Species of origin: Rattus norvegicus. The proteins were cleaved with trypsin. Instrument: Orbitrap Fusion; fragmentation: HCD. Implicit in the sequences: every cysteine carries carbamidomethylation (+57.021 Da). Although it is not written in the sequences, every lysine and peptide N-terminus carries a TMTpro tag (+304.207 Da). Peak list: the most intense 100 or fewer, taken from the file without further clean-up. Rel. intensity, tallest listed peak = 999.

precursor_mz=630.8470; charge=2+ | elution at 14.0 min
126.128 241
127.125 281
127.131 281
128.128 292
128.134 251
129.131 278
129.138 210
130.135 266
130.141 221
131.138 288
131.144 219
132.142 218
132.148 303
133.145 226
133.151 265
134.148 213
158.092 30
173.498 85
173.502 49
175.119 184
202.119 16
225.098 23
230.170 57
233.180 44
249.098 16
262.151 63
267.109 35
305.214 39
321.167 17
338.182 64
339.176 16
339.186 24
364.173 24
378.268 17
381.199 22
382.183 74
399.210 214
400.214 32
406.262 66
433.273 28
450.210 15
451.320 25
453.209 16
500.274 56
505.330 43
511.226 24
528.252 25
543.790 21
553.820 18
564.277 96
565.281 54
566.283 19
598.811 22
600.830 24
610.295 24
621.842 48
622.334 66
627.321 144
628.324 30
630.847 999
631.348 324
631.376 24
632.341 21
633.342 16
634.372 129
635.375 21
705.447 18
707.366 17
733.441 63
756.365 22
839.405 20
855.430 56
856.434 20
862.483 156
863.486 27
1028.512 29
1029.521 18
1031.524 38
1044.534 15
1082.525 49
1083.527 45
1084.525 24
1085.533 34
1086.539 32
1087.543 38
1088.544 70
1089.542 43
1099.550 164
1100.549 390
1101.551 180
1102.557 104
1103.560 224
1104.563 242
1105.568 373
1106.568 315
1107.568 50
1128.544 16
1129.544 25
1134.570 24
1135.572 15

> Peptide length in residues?
Number of residues: 8.

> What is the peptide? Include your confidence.
TVEVEHSR 99%

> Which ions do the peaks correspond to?
126.128	tag reporter
127.125	tag reporter
127.131	tag reporter
128.128	tag reporter
128.134	tag reporter
129.131	tag reporter
129.138	tag reporter
130.135	tag reporter
130.141	tag reporter
131.138	tag reporter
131.144	tag reporter
132.142	tag reporter
132.148	tag reporter
133.145	tag reporter
133.151	tag reporter
134.148	tag reporter
158.092	y1-NH3
175.119	y1
262.151	y2
305.214	cleaved tag
378.268	a1
381.199	y3-H2O
382.183	y3-NH3
399.210	y3
400.214	y3 13C
406.262	b1
453.209	int VEHS
500.274	b6^2
505.330	b2
511.226	y4-NH3
528.252	y4
543.790	b7^2
610.295	y5-NH3
621.842	precursor-H2O^2
622.334	precursor-NH3^2
627.321	y5
628.324	y5 13C
630.847	precursor^2
631.348	precursor^2 13C
634.372	b3
635.375	b3 13C
705.447	a4
733.441	b4
756.365	y6
855.430	y7
856.434	y7 13C
862.483	b5
863.486	b5 13C

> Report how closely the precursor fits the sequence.
Expected m/z 630.8470; deviation 0.0 ppm.

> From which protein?
Golgin A3 (Golga3, D3ZLD5), residues 892 to 899.

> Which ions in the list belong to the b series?
b1, b2, b3, b4, b5, b6 and b7.

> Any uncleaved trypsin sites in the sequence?
Zero missed sites.